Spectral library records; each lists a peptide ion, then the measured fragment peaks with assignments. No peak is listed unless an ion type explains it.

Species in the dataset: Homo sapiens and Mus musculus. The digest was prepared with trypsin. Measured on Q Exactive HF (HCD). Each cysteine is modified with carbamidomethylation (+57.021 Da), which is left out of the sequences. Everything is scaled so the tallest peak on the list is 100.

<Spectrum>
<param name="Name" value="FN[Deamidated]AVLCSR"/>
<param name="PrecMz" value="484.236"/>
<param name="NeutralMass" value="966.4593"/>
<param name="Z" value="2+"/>
<mzs>120.081 143.119 159.076 171.113 175.119 187.071 262.150 263.103 286.140 306.144 334.140 405.156 422.181 535.265 634.332 705.370 820.397</mzs>
<intensities>100.0 1.6 5.2 1.4 8.3 1.4 1.5 17.4 4.4 1.7 3.6 1.5 8.8 23.7 17.5 9.5 16.2</intensities>
<ion>"imm. F" "internal-AV-28" "internal-N[Deamidated]A-28" "internal-AV" "y1" "internal-N[Deamidated]A" "y2" "b2" "internal-N[Deamidated]AV" "a3" "b3" "y3-17" "y3" "y4" "y5" "y6" "y7"</ion>
</Spectrum>
Reliability: very high

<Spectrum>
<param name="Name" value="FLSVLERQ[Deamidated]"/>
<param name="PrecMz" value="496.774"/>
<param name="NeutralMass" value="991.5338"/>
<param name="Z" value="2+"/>
<mzs>120.081 159.113 187.108 201.123 215.139 233.165 243.133 261.160 287.135 300.192 304.161 330.181 348.191 416.177 433.203 529.266 546.288 645.357 714.380 732.388</mzs>
<intensities>100.0 7.0 3.9 2.9 1.9 72.7 2.9 16.9 4.5 2.0 8.8 6.7 2.8 1.4 5.1 1.8 19.7 9.4 1.8 69.3</intensities>
<ion>"imm. F" "internal-SV-28" "internal-SV" "internal-LS" "internal-LE-28" "a2" "internal-LE" "b2" "y2-17" "internal-LSV" "y2" "b3-18" "b3" "y3-17" "y3" "y4-17" "y4" "y5" "y6-18" "y6"</ion>
</Spectrum>
Reliability: very high